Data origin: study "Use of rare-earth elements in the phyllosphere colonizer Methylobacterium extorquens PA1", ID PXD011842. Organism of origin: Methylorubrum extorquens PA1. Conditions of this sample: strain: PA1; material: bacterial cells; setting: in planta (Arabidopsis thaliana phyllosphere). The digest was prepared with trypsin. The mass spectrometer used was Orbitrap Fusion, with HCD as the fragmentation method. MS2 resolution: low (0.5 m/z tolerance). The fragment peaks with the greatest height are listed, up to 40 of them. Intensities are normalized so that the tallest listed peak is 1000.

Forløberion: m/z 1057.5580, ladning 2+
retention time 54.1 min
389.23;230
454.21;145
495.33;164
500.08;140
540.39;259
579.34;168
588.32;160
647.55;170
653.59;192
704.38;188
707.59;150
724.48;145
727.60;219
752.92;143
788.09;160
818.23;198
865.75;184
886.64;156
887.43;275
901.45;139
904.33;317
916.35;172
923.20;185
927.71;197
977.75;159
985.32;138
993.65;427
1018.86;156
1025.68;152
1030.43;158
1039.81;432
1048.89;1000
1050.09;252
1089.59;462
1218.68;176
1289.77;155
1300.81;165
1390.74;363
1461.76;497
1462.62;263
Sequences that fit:
  VGLAQAIATAEGKAEGEEKGGK (99%)
Modifications: none; Explained intensity: 59%; Bonds covered: 12 of 21
Marked peaks: precursor-H2O++ (1048.89) | y15+ (1461.76) | y11+ (1089.59) | y14+ (1390.74) | y9+ (904.33) | y9-NH3+ or y18++ (887.43) | y15+ 13C (1462.62) | b6+ (540.39) | y4+ (389.23) | b19++ (927.71) | b7+ (653.59) | y7+ (704.38) | y19++ (923.20) | y12+ (1218.68) | y6+ (647.55) | y16++ (788.09) | y13+ (1289.77) | b11+ (1025.68) | b8-NH3+ (707.59) | b8+ (724.48)